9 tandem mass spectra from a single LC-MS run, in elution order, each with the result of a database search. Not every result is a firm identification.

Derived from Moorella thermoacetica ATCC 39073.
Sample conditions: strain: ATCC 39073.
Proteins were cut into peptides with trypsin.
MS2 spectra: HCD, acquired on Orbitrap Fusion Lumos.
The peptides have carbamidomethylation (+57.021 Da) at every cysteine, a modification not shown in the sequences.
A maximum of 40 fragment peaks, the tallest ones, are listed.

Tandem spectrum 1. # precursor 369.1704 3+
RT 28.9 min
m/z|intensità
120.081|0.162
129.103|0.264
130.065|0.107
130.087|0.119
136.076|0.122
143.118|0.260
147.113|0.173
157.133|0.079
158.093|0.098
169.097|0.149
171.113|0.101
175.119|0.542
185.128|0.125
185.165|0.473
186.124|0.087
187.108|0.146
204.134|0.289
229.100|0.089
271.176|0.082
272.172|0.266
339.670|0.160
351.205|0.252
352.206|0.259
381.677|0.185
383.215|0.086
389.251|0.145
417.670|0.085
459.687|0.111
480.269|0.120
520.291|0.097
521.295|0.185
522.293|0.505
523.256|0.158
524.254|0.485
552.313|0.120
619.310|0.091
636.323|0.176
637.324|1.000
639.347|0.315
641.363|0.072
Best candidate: no confident match

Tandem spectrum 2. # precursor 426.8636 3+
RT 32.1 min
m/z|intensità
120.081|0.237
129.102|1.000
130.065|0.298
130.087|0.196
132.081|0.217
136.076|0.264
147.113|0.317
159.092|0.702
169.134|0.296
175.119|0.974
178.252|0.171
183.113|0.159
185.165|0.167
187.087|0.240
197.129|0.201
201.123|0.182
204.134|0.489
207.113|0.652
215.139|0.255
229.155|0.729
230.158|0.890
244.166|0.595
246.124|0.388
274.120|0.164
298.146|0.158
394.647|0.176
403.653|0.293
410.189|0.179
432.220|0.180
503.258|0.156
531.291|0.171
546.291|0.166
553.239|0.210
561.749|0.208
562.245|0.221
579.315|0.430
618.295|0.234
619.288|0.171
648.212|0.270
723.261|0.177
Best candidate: GVNLEGAPAAADR + a calcium ion in place of two protons (+37.947 Da) (site open)
Match confidence: tentative, 40%
Peak annotations: {"y1": 175.119, "y4": 432.220, "y5": 503.258, "y11++": 561.749, "y11-NH3++": 553.239, "a2": 129.102, "y11++ isotope": 562.245}

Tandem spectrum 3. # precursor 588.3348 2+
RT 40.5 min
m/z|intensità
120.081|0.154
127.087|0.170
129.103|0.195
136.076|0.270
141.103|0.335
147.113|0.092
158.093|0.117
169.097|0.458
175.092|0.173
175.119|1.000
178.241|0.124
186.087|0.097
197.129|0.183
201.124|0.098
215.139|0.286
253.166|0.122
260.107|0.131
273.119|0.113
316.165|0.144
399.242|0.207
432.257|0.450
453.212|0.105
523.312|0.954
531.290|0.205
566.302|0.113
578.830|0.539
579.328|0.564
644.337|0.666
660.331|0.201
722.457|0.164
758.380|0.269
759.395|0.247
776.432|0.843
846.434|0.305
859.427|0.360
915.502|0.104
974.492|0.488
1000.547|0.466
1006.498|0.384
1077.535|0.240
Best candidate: EIRPLLYDR as its M+1 isotope
Match confidence: firm, 99%
Peak annotations: {"y1": 175.119, "y3": 453.212, "y6": 776.432, "y8++": 523.312, "b6": 722.457, "b8": 1000.547, "y1-NH3": 158.093, "y2-NH3": 273.119, "y7-NH3": 915.502, "a2": 215.139, "p-H2O++": 578.830, "imm Y": 136.076, "p-H2O++ isotope": 579.328}

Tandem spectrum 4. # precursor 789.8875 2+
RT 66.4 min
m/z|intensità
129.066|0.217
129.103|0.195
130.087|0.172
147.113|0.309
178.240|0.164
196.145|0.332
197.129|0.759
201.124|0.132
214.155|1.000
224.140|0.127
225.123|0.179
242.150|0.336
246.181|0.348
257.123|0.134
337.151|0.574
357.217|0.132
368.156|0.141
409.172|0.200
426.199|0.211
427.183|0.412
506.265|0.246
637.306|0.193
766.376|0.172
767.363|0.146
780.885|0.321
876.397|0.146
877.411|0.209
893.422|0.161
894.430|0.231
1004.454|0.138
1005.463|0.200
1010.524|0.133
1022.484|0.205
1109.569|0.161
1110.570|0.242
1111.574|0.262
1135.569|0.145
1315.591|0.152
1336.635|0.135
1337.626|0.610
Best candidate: QISDLQQQMMEVK as its M+1 isotope
Match confidence: firm, 99%
Peak annotations: {"y1": 147.113, "y2": 246.181, "y4": 506.265, "y5": 637.306, "y7": 893.422, "y11": 1336.635, "b2": 242.150, "y1-H2O": 129.103, "y1-NH3": 130.087, "y3-H2O": 357.217, "y7-NH3": 876.397, "y8-NH3": 1004.454, "b2-H2O": 224.140, "b2-NH3": 225.123, "b4-H2O": 426.199, "b4-NH3": 427.183, "a2": 214.155, "int IS": 201.124, "int QQ": 257.123, "y7 isotope": 894.430, "y8-NH3 isotope": 1005.463}

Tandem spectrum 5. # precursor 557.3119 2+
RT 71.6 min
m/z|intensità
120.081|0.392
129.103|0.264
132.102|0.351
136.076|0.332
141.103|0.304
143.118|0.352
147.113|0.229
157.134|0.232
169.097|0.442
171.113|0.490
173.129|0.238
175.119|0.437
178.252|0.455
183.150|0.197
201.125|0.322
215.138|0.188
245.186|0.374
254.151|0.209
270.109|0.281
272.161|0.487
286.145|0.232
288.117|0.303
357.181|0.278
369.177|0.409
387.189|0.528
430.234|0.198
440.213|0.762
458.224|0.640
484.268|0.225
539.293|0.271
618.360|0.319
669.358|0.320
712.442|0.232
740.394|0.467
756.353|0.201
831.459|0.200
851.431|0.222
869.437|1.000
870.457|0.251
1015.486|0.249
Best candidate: LPAATSQAELL
Match confidence: good, 85%
Peak annotations: {"y1": 132.102, "y2": 245.186, "b7": 669.358, "b8": 740.394, "b9": 869.437, "b9-H2O": 851.431, "a2": 183.150}

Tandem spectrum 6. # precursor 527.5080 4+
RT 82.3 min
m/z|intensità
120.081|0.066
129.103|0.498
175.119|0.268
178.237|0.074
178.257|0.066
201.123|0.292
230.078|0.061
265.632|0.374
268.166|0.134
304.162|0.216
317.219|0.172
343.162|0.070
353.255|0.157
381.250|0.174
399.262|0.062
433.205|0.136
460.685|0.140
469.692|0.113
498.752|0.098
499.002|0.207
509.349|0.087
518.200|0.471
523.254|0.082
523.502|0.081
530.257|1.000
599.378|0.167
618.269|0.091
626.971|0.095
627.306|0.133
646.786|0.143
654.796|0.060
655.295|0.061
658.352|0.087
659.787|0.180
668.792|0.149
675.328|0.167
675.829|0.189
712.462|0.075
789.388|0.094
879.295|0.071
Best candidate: DLGEAMPGIEIATIKPEER and a calcium ion in place of two protons (+37.947 Da), position not fixed by the fragments
Match confidence: speculative, 20%
Alternatives: DLGEAMPGLEIATIKPEER plus a calcium ion in place of two protons (+37.947 Da), site not determined [speculative, 20%]
The sequence fits with Ile and with Leu.
Peak annotations, taking the likeliest candidate: {"y1": 175.119, "y2": 304.162, "y3": 433.205, "y4": 530.257, "y4++": 265.632, "y5": 658.352, "y17+++": 626.971, "y18++++": 498.752, "b15++": 789.388, "a2": 201.123, "p-NH3++++": 523.254, "int PGI": 268.166, "int IATI": 399.262, "y18++++ isotope": 499.002, "p-NH3++++ isotope": 523.502, "y17+++ isotope": 627.306}

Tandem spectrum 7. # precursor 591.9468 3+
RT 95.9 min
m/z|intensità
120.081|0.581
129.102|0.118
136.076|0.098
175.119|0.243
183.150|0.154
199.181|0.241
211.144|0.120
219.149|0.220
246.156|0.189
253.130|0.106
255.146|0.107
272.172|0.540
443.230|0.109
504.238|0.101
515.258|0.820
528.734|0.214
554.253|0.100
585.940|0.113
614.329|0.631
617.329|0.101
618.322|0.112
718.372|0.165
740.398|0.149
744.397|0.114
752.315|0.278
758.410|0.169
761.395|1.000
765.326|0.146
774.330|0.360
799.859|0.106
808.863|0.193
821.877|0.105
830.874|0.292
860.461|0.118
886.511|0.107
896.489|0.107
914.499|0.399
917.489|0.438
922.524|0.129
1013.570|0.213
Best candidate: ILDELFTADTIEEAR and a calcium ion in place of two protons (+37.947 Da), position not fixed by the fragments
Match confidence: good, 90%
Peak annotations: {"y1": 175.119, "y2": 246.156, "y4": 504.238, "y5": 617.329, "y6": 718.372, "y13++": 774.330, "y14++": 830.874, "y14+++": 554.253, "y13-H2O++": 765.326, "y14-H2O++": 821.877, "a2": 199.181, "p-H2O+++": 585.940, "imm F": 120.081}

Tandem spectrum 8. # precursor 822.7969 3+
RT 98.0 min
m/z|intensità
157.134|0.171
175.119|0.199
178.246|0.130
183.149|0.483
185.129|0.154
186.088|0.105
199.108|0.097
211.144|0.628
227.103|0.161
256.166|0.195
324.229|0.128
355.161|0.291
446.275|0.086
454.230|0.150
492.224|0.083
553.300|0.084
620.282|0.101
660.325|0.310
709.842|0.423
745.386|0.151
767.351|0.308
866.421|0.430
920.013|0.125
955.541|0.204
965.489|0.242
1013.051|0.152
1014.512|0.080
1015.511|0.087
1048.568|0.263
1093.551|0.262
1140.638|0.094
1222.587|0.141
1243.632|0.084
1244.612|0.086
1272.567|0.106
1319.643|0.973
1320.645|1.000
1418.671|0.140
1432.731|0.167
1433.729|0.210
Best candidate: AIAIADAGYNHLLSILRPGLTER as its M+2 isotope
Match confidence: fair, 65%
Alternatives: AIAIADAGYNHLLSILRPGITER as its M+2 isotope [speculative, 25%]
The sequence fits with Ile and with Leu.
Peak annotations, taking the likeliest candidate: {"y1": 175.119, "y16++": 920.013, "y17++": 955.541, "y18++": 1013.051, "y19++": 1048.568, "y21++": 1140.638, "b2": 185.129, "b3": 256.166, "a2": 157.134}

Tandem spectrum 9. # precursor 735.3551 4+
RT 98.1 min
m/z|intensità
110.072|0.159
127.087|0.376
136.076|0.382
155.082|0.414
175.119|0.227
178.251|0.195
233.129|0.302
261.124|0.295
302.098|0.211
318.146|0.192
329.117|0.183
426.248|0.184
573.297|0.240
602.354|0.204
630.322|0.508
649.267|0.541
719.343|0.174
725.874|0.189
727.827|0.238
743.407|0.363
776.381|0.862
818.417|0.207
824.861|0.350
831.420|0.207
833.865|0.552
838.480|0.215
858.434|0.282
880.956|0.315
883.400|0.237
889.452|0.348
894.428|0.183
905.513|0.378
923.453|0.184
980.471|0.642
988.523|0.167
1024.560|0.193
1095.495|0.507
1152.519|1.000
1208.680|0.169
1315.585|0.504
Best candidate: ADAPHQVVAVNAVPDGWMALDIGPETAR and a potassium ion in place of a proton (+37.956 Da), position not fixed by the fragments
Match confidence: tentative, 40%
Peak annotations: {"y1": 175.119, "y5": 573.297, "y6": 630.322, "y7": 743.407, "y8": 858.434, "y15++": 833.865, "y25+++": 894.428, "b7": 719.343, "b8": 818.417, "b9": 889.452, "b10": 988.523, "b17++": 883.400, "y10-H2O": 1024.560, "y15-H2O++": 824.861, "imm H": 110.072}